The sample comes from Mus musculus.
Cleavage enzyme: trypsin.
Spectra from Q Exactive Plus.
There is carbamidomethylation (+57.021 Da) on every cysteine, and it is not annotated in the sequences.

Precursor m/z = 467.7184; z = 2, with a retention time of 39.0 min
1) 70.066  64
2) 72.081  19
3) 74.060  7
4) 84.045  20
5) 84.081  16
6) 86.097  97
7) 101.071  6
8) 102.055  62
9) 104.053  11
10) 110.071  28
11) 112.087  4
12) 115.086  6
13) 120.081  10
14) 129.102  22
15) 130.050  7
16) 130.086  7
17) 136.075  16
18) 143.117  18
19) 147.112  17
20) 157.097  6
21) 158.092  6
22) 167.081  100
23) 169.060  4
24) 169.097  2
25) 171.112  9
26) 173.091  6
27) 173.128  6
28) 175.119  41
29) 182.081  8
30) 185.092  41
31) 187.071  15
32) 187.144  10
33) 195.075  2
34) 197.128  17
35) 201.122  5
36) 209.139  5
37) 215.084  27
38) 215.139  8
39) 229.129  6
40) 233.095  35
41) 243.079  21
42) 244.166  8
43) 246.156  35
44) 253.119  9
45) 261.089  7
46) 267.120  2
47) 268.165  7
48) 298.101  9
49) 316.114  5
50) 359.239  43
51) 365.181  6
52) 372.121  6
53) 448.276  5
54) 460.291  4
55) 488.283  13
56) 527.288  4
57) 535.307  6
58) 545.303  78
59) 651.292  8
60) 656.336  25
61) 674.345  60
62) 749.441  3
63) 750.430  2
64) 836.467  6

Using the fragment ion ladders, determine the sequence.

The precursor is at m/z 467.7184, its charge is 2+, and its neutral mass is 933.422 Da.

From a start of water plus a proton (19.018), the y ions read from the C-terminal end:
y1 175.119: +156.101 = R
y2 246.156: +71.037 = A
y3 359.239: +113.083 = L/I
y4 488.283: +129.044 = E
y5 545.303: +57.020 = G
y6 674.345: +129.042 = E
Remainder from the last y ion to MH+: 260.08 = maybe E + M; order not shown

These singly charged ions give only part of the sequence: [gap 260.08]EGELAR. L = Leu or Ile.

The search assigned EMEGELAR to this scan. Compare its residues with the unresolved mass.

The gap of 260.08 is EM, calculated 260.083.
The peptide's calculated mass is 933.423 Da.

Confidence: high, 99%
Annotation:
mz,ion
175.119,y1
246.156,y2
359.239,y3
488.283,y4
545.303,y5
674.345,y6
261.089,b2
158.092,y1-NH3
229.129,y2-NH3
527.288,y5-H2O
656.336,y6-H2O
243.079,b2-H2O
372.121,b3-H2O
102.055,a1
233.095,a2
169.060,internal-EG-H2O
187.071,internal-EG
298.101,internal-EGE-H2O
316.114,internal-EGE
84.045,immonium E-H2O
86.097,immonium L/I
104.053,immonium M
112.087,immonium R-NH3